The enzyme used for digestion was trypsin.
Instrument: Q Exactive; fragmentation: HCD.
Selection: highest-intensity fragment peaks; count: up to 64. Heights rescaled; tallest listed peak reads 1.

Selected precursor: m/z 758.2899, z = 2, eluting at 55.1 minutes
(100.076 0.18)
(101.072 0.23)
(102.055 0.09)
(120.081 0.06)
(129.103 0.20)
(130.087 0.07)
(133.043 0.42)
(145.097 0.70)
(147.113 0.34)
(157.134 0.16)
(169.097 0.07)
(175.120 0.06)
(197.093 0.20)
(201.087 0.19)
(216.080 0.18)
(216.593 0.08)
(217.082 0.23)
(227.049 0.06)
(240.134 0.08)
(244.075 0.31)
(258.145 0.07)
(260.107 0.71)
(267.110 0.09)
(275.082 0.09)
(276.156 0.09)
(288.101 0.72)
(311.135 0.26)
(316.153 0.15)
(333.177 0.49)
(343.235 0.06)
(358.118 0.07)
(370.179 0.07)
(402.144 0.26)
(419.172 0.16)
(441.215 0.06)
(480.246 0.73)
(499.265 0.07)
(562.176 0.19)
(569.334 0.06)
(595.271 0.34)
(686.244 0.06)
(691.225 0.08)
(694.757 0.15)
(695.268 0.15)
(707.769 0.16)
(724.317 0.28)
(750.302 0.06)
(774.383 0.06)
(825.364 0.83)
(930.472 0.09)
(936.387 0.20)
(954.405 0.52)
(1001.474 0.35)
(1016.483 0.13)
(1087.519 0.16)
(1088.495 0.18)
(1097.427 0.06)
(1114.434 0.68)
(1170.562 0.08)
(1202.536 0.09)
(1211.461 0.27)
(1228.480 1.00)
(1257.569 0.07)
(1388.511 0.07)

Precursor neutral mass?
1514.565 Da. Working: subtract the proton mass 1.00728 from the m/z, then multiply by 2.

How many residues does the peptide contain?
Residue count: 12.

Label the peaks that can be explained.
147.113 y1 +K, 276.156 y2 +E, 333.177 y3 +G, 480.246 y4 +F, 595.271 y5 +D, 724.317 y6 +E, 825.364 y7 +T, 954.405 y8 +E, 1114.434 y9 +C[Carbamidomethyl], 1228.480 y10 +N, 1388.511 y11 +C[Carbamidomethyl], 694.757 y11 2+, 288.101 b2 +[Delta:H(2)C(2)]-TC[Carbamidomethyl], 402.144 b3 +N, 562.176 b4 +C[Carbamidomethyl], 691.225 b5 +E, 129.103 y1-H2O, 130.087 y1-NH3, 258.145 y2-H2O, 316.153 y3-NH3, 936.387 y8-H2O, 1211.461 y10-NH3, 686.244 y11-NH3 2+, 100.076 a1, 260.107 a2, 275.082 C[Carbamidomethyl]N internal, 102.055 Imm-E, 120.081 Imm-F, 133.043 Imm-C(cam)

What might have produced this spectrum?
[Delta:H(2)C(2)]-TC[Carbamidomethyl]NC[Carbamidomethyl]ETEDFGEK
Chance of being right: 0.85

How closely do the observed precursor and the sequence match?
Theoretical m/z 758.2900; mass error -0.1 ppm.